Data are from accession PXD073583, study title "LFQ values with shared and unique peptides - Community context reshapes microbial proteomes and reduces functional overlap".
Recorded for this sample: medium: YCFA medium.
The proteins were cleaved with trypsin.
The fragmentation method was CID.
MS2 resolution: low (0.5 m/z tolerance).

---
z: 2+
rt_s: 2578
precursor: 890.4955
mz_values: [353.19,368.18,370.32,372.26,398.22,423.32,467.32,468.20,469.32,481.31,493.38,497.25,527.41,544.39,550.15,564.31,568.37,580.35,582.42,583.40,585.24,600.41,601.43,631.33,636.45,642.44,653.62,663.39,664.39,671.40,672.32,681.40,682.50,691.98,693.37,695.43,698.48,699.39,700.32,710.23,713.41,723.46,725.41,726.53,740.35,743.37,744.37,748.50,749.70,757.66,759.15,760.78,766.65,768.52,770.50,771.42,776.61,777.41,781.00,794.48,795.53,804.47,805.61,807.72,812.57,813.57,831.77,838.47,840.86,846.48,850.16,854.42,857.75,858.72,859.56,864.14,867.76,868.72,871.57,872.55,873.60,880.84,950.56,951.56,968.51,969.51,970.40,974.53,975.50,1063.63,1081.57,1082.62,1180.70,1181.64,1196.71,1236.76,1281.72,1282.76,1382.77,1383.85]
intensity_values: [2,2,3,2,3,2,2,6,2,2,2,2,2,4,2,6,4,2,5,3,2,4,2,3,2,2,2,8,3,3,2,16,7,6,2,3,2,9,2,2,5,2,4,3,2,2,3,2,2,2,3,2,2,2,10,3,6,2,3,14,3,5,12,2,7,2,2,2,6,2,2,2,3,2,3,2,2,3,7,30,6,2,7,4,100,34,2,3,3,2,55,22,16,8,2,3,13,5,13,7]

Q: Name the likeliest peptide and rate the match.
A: VAGGITTVIPTPEGDKPK
Chance of being right: 0.99
Runners-up: none found

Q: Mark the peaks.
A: a5 = 370.32; y3 = 372.26; b5 = 398.22; y5 = 544.39; b7-H2O = 582.42; b7-H2O iso1 = 583.40; b7 = 600.41; b7 iso1 = 601.43; a8 = 671.40; b8-H2O = 681.40; b8-H2O iso1 = 682.50; b8 = 699.39; b8 iso1 = 700.32; y7 = 770.50; y7 iso1 = 771.42; b9-H2O = 794.48; b9-H2O iso1 = 795.53; y16^2+ = 805.61; b9 = 812.57; b9 iso1 = 813.57; y8-NH3 = 854.42; y8 = 871.57; y9-H2O = 950.56; y9 = 968.51; y9 iso1 = 969.51; y10-H2O = 1063.63; y10 = 1081.57; y10 iso1 = 1082.62; y11 = 1180.70; y11 iso1 = 1181.64; b13 = 1236.76; y12 = 1281.72; y12 iso1 = 1282.76; y13 = 1382.77; y13 iso1 = 1383.85

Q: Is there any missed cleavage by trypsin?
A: No missed sites.

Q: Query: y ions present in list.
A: y3, y5, y7, y8, y9, y10, y11, y12, y13 and y16.